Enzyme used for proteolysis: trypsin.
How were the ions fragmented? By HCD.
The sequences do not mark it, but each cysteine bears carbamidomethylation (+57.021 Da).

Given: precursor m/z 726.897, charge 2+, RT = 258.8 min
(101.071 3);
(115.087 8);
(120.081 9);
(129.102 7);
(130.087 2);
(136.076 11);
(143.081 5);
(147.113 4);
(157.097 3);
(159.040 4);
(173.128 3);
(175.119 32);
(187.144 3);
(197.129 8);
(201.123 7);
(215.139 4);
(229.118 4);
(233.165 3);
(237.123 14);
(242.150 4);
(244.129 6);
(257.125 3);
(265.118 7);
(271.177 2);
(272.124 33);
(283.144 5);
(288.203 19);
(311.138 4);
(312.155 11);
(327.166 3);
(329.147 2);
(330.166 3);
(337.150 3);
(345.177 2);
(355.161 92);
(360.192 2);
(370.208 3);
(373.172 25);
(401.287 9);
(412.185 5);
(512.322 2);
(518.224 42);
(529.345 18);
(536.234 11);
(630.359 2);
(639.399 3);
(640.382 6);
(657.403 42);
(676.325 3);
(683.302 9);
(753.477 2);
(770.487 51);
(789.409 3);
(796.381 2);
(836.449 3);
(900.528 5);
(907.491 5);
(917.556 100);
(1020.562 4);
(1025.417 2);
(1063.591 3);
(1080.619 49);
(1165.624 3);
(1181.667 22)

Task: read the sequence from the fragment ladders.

Precursor (2+) at m/z 726.897: neutral mass 1451.779 Da.

Beginning at water plus a proton (19.018), read the y ions from the C-terminus:
y1 175.119: +156.101 = R
y2 288.203: +113.084 = L/I
y3 401.287: +113.084 = L/I
y4 529.345: +128.058 = Q
y5 657.403: +128.058 = Q
y6 770.487: +113.084 = L/I
y7 917.556: +147.069 = F
y8 1080.619: +163.063 = Y
y9 1181.667: +101.048 = T
Intact peptide (MH+) less the final y ion: 271.12 = a gap (could be D + R, in either order)

Here is the b series, read from the N-terminus and starting from a proton (1.007):
b1 159.040: +158.033 = D with the terminal +43.01
b2 272.124: +113.084 = L/I
b3 373.172: +101.048 = T
b4 536.234: +163.062 = Y
b5 683.302: +147.068 = F
b6 796.381: +113.079 = L/I

The matched peptide reads [Carbamyl]-DITYFIQQLLR and has a calculated mass of 1451.777 Da. Caveat: nothing in these steps tells L from I.

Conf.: 99%
Fragment annotation:
| m/z | ion |
|---|---|
| 175.119 | y1 |
| 288.203 | y2 |
| 401.287 | y3 |
| 529.345 | y4 |
| 657.403 | y5 |
| 770.487 | y6 |
| 917.556 | y7 |
| 1080.619 | y8 |
| 1181.667 | y9 |
| 159.040 | b1 |
| 272.124 | b2 |
| 373.172 | b3 |
| 536.234 | b4 |
| 683.302 | b5 |
| 796.381 | b6 |
| 271.177 | y2-17 |
| 512.322 | y4-17 |
| 640.382 | y5-17 |
| 900.528 | y7-17 |
| 1063.591 | y8-17 |
| 355.161 | b3-18 |
| 518.224 | b4-18 |
| 244.129 | a2 |
| 345.177 | a3 |
| 187.144 | int(IT-28) |
| 197.129 | int(IT-18) |
| 215.139 | int(IT) |
| 237.123 | int(TY-28) |
| 242.150 | int(IQ) |
| 257.125 | int(QQ) |
| 265.118 | int(TY) |
| 283.144 | int(YF-28) |
| 311.138 | int(YF) |
| 370.208 | int(IQQ) |
| 412.185 | int(TYF) |
| 101.071 | immonium Q |
| 120.081 | immonium F |
| 136.076 | immonium Y |